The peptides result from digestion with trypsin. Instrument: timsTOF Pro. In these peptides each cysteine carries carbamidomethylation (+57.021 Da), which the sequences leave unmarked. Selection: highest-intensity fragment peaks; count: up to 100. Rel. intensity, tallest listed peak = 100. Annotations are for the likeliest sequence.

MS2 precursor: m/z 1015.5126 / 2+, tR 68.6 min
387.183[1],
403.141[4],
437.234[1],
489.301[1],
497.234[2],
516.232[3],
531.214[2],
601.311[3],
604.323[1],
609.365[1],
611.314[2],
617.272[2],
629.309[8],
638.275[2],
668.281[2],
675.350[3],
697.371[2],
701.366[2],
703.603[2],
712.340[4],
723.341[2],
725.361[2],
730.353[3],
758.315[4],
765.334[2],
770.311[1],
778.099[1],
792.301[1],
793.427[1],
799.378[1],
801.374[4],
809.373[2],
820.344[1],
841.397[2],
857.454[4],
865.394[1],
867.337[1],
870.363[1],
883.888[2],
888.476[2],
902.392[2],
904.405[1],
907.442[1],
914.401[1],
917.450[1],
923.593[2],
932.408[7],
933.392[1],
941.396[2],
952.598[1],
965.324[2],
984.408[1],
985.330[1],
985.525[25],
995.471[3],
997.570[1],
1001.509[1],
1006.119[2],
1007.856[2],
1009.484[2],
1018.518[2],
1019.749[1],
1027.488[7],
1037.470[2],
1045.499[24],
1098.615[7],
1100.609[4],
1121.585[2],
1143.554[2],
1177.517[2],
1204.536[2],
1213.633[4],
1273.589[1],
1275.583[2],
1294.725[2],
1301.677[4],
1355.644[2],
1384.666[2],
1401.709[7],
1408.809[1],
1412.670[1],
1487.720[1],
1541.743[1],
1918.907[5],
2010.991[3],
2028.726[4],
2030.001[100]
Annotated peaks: 985.525 (y(10)), 1045.499 (b(10)), 629.309 (b(6)), 1098.615 (y(11)), 1027.488 (b(10)-H2O), 1401.709 (y(14)), 932.408 (b(9)), 1213.633 (y(12)), 712.340 (b(7)-H2O), 403.141 (int GSEE), 675.350 (y(7)), 601.311 (y(6)-NH3), 730.353 (b(7)), 516.232 (b(5)), 1355.644 (b(13)), 701.366 (y(14)++), 1384.666 (y(14)-NH3), 497.234 (int PNVGE), 611.314 (b(6)-H2O), 888.476 (y(9)), 914.401 (b(9)-H2O), 1541.743 (b(15)), 1412.670 (b(14)), 489.301 (y(5)), 799.378 (b(8)-H2O), 387.183 (b(4))
Candidate: LGSEEITSDIPNVGESALAK, confident, 99%
Monoisotopic mass: 2029.0215 Da | Mass error: -5.4 ppm | Share of listed intensity explained: 37% | Bond coverage: 11 of 19 | Measured neutral mass: 2029.011 Da | Order not fixed by the main ion series: L1-E4, N12-V13, S16-K20